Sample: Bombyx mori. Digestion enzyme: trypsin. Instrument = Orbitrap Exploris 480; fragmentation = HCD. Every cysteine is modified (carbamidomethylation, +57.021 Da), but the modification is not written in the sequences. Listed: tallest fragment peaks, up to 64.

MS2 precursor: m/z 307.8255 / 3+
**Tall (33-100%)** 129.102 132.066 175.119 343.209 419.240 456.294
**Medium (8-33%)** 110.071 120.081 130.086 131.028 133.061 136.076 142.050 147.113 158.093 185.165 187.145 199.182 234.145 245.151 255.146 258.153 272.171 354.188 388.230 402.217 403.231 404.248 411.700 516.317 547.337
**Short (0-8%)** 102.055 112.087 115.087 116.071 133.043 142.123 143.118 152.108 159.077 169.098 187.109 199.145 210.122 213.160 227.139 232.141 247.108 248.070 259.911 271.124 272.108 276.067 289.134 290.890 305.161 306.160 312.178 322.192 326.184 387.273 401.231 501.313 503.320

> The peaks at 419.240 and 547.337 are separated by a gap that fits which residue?
The match is lysine (K): gap 128.097, residue mass 128.095.

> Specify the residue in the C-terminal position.
Arginine (R)

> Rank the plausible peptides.
VDCKPFR
Conf.: firm, 99%

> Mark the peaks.
112.087 → immonium R-NH3
120.081 → immonium F
133.043 → immonium C(cam)
158.093 → y1-NH3
175.119 → y1
187.109 → a2
210.122 → y3 2+
305.161 → y2-NH3
322.192 → y2
354.188 → y5 2+
401.231 → y3-H2O
402.217 → y3-NH3
411.700 → y6 2+
419.240 → y3
547.337 → y4

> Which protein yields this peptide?
Uncharacterized protein (A0A8R1WHV7), residues 754 to 760.